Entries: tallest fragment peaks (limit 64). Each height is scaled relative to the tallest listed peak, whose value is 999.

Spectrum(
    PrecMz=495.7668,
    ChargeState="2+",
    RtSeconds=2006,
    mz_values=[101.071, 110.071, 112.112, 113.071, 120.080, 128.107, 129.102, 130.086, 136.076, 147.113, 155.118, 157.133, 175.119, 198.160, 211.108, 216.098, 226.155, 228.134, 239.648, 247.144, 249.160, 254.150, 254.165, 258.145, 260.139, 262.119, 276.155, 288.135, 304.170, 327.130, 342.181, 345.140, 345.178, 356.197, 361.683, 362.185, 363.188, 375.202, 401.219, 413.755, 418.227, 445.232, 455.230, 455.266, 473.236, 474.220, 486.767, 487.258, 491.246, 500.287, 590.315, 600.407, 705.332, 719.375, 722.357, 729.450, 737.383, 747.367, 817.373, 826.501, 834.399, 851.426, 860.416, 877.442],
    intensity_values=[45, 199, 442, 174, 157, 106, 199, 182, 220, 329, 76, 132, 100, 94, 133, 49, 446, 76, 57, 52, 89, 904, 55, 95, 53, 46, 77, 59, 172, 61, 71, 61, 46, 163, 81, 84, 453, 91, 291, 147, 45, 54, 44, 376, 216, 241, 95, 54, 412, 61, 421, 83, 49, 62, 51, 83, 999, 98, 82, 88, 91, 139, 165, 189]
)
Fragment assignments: 101.071 [imm Q] | 112.112 [a1] | 120.080 [imm F] | 129.102 [y1-18] | 130.086 [y1-17] | 147.113 [y1] | 216.098 [internal QS] | 226.155 [a2] | 228.134 [internal VQ] | 247.144 [internal FV] | 254.150 [b2] | 258.145 [y2-18] | 262.119 [internal NF] | 276.155 [y2] | 327.130 [internal QSE-18] | 345.140 [internal QSE] | 345.178 [y3-18] | 363.188 [y3] | 375.202 [internal FVQ] | 401.219 [b3] | 473.236 [y4-18] | 474.220 [y4-17] | 486.767 [precursor-18^2+] | 487.258 [precursor-17^2+] | 491.246 [y4] | 500.287 [b4] | 590.315 [y5] | 719.375 [y6-18] | 737.383 [y6] | 834.399 [y7-17] | 851.426 [y7]
Putative peptide: (+26)-INFVQSEK
Confidence: 0.85
Alternatives: anything else, 0.15
Modifications: an acetaldehyde adduct on the N-terminus
Bond coverage: 7 of 7
Protein: RagB/SusD domain protein (Fjoh_4558, A5FB66)
Position in protein: 486-493
Organism: Flavobacterium johnsoniae
Observed mass: 989.519 Da

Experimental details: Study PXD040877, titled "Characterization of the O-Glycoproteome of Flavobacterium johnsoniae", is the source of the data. Sampled organism(s): Flavobacterium johnsoniae UW101. Protein cleavage by trypsin. Instrument: Orbitrap Fusion Lumos.